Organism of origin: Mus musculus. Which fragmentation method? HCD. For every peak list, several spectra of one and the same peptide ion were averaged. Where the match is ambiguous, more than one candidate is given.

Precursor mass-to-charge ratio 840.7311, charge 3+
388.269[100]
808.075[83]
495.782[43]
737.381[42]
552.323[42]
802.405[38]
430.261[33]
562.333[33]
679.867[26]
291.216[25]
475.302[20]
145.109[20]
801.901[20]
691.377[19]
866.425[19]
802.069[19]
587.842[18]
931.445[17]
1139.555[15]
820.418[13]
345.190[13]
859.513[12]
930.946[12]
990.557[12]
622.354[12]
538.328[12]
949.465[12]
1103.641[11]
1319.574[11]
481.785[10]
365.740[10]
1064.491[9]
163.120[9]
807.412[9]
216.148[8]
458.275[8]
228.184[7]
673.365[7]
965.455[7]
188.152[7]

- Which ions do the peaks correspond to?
  291.216 = y1+; 388.269 = y2+; 475.302 = y3+; 562.333 = y4+; 691.377 = y5+; 820.418 = y6+; 949.465 = y7+; 1064.491 = y8+; 216.148 = b1+; 345.190 = b2+; 458.275 = b3+; 365.740 = b4++; 859.513 = b5+; 430.261 = b5++; 990.557 = b6+; 495.782 = b6++; 1103.641 = b7+; 552.323 = b7++; 587.842 = b8++; 673.365 = y5-H2O+; 802.405 = y6-H2O+; 931.445 = y7-H2O+; 1319.574 = y11-H3PO4+; 622.354 = b9-H3PO4++; 679.867 = b10-H3PO4++; 737.381 = b11-H3PO4++; 801.901 = b12-H3PO4++; 866.425 = b13-H3PO4++; 930.946 = b14-H3PO4++; 188.152 = a1+; 808.075 = precursor-H3PO4+++; 145.109 = cleaved tag

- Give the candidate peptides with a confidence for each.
  (itraq4)-AEIK(itraq4)EMLAS(ph)DDEEESSPK(itraq4)
P(correct): 99%

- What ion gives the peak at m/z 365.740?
  For m/z 365.740, the assignment is b4++: the first 4 residues (AEIK), charge 2+.

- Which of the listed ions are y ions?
  y1, y2, y3, y4, y5, y6, y7 and y8.